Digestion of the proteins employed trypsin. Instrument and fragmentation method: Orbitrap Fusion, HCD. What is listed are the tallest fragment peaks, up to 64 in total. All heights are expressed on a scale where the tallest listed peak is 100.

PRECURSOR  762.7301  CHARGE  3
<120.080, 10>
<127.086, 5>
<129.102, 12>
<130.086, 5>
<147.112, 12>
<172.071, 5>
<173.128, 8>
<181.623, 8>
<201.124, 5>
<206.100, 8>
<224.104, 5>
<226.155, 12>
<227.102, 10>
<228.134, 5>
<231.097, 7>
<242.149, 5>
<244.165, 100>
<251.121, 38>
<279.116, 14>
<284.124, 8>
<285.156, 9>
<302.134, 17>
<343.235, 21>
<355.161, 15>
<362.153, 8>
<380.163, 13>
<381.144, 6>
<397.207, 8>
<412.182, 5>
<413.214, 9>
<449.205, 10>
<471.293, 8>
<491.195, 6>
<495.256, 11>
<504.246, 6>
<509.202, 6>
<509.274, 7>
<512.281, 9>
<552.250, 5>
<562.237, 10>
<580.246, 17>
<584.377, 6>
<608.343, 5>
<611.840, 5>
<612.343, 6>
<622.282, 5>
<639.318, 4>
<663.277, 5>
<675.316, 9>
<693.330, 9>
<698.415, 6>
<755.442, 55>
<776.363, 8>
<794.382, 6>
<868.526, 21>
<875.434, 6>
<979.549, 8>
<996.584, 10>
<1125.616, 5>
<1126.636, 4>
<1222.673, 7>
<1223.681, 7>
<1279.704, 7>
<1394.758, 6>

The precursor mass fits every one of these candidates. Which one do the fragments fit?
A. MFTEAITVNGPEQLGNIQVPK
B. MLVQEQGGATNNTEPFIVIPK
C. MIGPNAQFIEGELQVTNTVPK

Option: A; peptide: MFTEAITVNGPEQLGNIQVPK. Tally of matched b and y ions: 19 for A, 2 for B and 3 for C.

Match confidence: secure
Peak identities: 147.112 = y1, 244.165 = y2, 343.235 = y3, 471.293 = y4, 584.377 = y5, 698.415 = y6, 755.442 = y7, 868.526 = y8, 996.584 = y9, 1125.616 = y10, 1222.673 = y11, 611.840 = y11 2+, 1279.704 = y12, 279.116 = b2, 380.163 = b3, 509.202 = b4, 580.246 = b5, 693.330 = b6, 794.382 = b7, 129.102 = y1-H2O, 130.086 = y1-NH3, 226.155 = y2-H2O, 979.549 = y9-NH3, 362.153 = b3-H2O, 491.195 = b4-H2O, 562.237 = b5-H2O, 675.316 = b6-H2O, 776.363 = b7-H2O, 875.434 = b8-H2O, 251.121 = a2, 552.250 = a5, 172.071 = int(NG), 173.128 = int(TV-CO), 201.124 = int(TV), 227.102 = int(PE), 228.134 = int(NI), 231.097 = int(TE), 242.149 = int(QL), 284.124 = int(GPE), 285.156 = int(LGN), 302.134 = int(TEA), 355.161 = int(PEQ), 412.182 = int(GPEQ), 413.214 = int(QLGN), 449.205 = int(FTEA), 120.080 = imm(F), 612.343 = y11 2+ iso1, 1223.681 = y11 iso1